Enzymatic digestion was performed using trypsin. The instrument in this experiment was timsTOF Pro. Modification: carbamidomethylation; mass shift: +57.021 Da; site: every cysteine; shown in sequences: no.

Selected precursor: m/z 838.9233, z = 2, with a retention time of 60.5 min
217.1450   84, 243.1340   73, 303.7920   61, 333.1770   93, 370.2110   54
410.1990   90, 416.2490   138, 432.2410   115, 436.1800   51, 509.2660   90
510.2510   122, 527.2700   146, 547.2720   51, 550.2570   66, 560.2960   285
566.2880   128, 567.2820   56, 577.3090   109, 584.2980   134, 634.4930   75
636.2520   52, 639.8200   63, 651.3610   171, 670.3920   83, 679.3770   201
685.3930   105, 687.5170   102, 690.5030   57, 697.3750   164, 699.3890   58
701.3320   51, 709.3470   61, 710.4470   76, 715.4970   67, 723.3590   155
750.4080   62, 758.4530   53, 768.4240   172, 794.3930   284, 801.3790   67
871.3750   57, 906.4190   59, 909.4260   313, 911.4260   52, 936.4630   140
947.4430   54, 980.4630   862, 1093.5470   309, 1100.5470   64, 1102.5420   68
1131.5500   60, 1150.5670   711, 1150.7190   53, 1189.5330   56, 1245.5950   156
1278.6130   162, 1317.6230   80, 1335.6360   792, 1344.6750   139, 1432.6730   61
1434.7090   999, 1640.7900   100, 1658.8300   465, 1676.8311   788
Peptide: ELVGQGIADAYQVADK (firm, 99%)
Elemental formula: C73H117N19O26 | Calculated mass: 1675.8417 Da | Precursor mass error: -5.8 ppm | Share of listed intensity explained: 74% | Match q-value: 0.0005 | Order not shown by the fragments: E1-L2, A14-K16
Fragment annotation:
333.1770	y(3) +ADK
432.2410	y(4) +V
560.2960	y(5) +Q
723.3590	y(6) +Y
794.3930	y(7) +A
909.4260	y(8) +D
980.4630	y(9) +A
1093.5470	y(10) +I
547.2720	y(10)++
1150.5670	y(11) +G
1278.6130	y(12) +Q
639.8200	y(12)++
1335.6360	y(13) +G
1434.7090	y(14) +V
243.1340	b(2) +EL
527.2700	b(5) +VGQ
584.2980	b(6) +G
697.3750	b(7) +I
768.4240	b(8) +A
1245.5950	b(12)
1344.6750	b(13) +V
1317.6230	y(13)-H2O
709.3470	y(14)-NH3++
509.2660	b(5)-H2O
510.2510	b(5)-NH3
566.2880	b(6)-H2O
567.2820	b(6)-NH3
679.3770	b(7)-H2O
750.4080	b(8)-H2O
936.4630	b(10)-H2O
1676.8311	p